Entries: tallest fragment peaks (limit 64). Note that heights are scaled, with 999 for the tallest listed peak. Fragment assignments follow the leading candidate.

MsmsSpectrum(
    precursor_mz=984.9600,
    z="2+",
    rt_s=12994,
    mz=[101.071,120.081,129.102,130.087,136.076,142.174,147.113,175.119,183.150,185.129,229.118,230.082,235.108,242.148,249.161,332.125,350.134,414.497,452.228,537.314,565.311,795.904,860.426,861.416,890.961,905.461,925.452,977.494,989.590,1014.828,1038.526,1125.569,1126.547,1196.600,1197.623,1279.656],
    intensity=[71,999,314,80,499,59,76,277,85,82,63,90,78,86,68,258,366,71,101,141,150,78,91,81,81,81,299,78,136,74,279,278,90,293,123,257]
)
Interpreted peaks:
- 175.119: y1 +R
- 452.228: y3 +NY
- 565.311: y4 +L
- 925.452: y7 +SC[+57.0215]L
- 1038.526: y8 +L
- 1125.569: y9 +S
- 1196.600: y10 +A
- 235.108: b2 +FS
- 350.134: b3 +D
- 332.125: b3-H2O
- 229.118: int(DL)
- 120.081: immonium F
- 136.076: immonium Y
Peptide: FSDLYM[+15.9949]ASLSC[+57.0215]LLNYR
Confidence: confident
Modified residues: oxidation on M6 and carbamidomethylation on C11; Elemental formula: C87H133N21O27S2; Protein's organism: Homo sapiens; Stretches of unproven order: F1-S2, L4-M6, S10-L12, N14-Y15

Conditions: The sample was prepared from Homo sapiens. Experimental condition: strain: primary human umbilical vein endothelial cells (HUVEC); material: cells; extract: nuclear protein fraction; treatment: untreated control; method: Q Exactive, data-dependent label-free. Peptides were produced with trypsin as the protease. The fragmentation method was HCD.